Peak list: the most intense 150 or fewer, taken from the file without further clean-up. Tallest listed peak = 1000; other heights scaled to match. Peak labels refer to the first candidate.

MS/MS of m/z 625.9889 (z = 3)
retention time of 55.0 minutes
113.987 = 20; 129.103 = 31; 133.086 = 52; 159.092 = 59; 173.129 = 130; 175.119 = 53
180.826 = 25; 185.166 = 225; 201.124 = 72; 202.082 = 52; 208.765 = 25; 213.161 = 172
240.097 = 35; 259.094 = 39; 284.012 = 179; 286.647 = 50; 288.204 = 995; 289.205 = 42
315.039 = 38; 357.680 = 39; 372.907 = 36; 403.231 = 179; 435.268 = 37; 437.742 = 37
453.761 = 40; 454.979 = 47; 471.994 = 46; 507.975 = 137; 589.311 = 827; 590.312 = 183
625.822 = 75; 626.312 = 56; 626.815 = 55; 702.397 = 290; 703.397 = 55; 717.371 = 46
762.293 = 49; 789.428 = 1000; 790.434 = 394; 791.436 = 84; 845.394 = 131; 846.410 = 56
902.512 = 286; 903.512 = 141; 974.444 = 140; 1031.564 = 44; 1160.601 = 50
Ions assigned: y1 (175.12), y2 (288.20), y3 (403.23), y4 (589.31), y5 (702.40), y6 (789.43), y7 (902.51), y8 (1031.56), y9 (1160.60), b2 (213.16), b9 (974.44), y4-NH3²⁺ (286.65), a2 (185.17), int IS-CO (173.13), int IS (201.12), int NS (202.08), int EE (259.09), imm. W (159.09), y2 iso1 (289.21), y4 iso1 (590.31), y5 iso1 (703.40), y6 iso1 (790.43), y6 iso2 (791.44), y7 iso1 (903.51)
Assignment: VLNSSSQEEISIWDIR
Chance of being right: 99%
Modified residues: none
Molecular formula: C81H130N22O29
Calculated mass: 1874.9374 Da
Share of listed intensity explained: 81%
Bonds covered: 10 of 15
Neutral mass: 1874.945 Da
Order not fixed by the main ion series: V1-L2, N3-Q7

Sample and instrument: The sample was taken from Homo sapiens. For digestion, trypsin was used. Fragmentation was carried out by HCD.